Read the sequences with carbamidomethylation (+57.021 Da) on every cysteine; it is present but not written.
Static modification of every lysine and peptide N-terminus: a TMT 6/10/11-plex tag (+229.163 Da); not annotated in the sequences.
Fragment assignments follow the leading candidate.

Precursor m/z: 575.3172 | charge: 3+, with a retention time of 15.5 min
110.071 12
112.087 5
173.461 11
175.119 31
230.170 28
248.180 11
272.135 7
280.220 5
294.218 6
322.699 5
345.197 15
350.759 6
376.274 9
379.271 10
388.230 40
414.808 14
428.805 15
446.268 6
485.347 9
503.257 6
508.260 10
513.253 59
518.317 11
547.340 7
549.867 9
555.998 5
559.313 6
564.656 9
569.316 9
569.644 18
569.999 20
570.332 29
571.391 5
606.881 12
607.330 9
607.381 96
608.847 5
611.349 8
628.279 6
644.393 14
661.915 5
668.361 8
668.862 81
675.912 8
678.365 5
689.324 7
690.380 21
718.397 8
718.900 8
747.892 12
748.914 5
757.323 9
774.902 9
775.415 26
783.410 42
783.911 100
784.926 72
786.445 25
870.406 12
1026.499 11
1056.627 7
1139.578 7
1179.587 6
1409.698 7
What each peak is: [(175.119, "y1"), (388.230, "y3"), (503.257, "y4"), (689.324, "y6"), (559.313, "y8^2+"), (608.847, "y9^2+"), (690.380, "y10^2+"), (345.197, "b1"), (508.260, "b2"), (607.330, "b3"), (678.365, "b4"), (518.317, "b5^2+"), (611.349, "b7^2+"), (668.862, "b8^2+"), (718.397, "b9^2+"), (775.415, "b10^2+"), (272.135, "y2-NH3"), (569.316, "p-H2O^3+"), (569.644, "p-NH3^3+"), (112.087, "imm R-NH3"), (230.170, "cleaved tag"), (718.900, "b9^2+ M+1")]
Best hit: DYVAKGEDVNR, probability 99%
Modified residues: only the fixed ones; Chemical formula: C69[13C]8H124N18[15N]2O24; Theoretical neutral mass: 1722.9306 Da; Mass error: -0.5 ppm; Explained intensity: 33%; Backbone bonds with an ion: 9 of 10; Organism: Homo sapiens; Residues whose order the peaks leave open: G6-E7

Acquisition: In terms of species, the sample is from Homo sapiens. Sample details: material: sperm from semen; clinical group: normal. The peptides result from digestion with trypsin. The measurements used Orbitrap Fusion as the mass spectrometer and HCD for fragmentation.